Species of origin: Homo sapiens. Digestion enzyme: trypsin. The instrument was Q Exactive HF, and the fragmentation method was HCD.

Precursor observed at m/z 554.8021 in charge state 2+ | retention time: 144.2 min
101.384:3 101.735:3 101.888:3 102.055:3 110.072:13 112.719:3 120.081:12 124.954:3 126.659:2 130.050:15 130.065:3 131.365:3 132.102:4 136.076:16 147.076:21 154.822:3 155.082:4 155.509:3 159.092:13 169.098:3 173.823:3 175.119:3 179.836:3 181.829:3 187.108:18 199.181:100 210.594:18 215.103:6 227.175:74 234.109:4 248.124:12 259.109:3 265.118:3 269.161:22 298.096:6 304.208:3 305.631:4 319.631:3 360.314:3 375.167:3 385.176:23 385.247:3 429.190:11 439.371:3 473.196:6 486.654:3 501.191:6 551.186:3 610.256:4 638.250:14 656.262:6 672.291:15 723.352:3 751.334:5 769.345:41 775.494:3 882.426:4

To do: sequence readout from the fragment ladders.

The precursor's neutral mass is 1107.590 Da, given m/z 554.8021 and charge 2+.

y series (read from the C-terminus; start 19.018, water plus a proton):
y1 132.102: +113.084 = L/I
y2 269.161: +137.059 = H
y3 429.190: +160.029 = C(+57.02)
y5 672.291: +243.101 = a gap, perhaps D + Q, or E + N, or G + W
y6 769.345: +97.054 = P
y7 882.426: +113.081 = L/I
Last y ion to MH+: 226.17 = a gap consistent with L/I + L/I

Result: [226.17 Da]LP[243.101 Da]C[+57.0215]HL, incomplete where a mass is shown. Mass does not tell L from I, so L stands for either.

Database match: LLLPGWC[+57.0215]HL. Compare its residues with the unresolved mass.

LL accounts for the 226.17 gap (calc. 226.168).
GW accounts for the 243.101 gap (calc. 243.101).
Calculated mass 1107.590 Da; observed 1107.590 Da.

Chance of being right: 0.99
Explained peaks: 110.072 = H immonium; 132.102 = y(1); 155.082 = PG internal; 159.092 = W immonium; 199.181 = a(2); 227.175 = b(2); 269.161 = y(2); 298.096 = C[+57.0215]H internal; 385.176 = y(6)(2+); 429.190 = y(3); 501.191 = PGWC[+57.0215] internal; 638.250 = PGWC[+57.0215]H internal; 672.291 = y(5); 769.345 = y(6); 882.426 = y(7)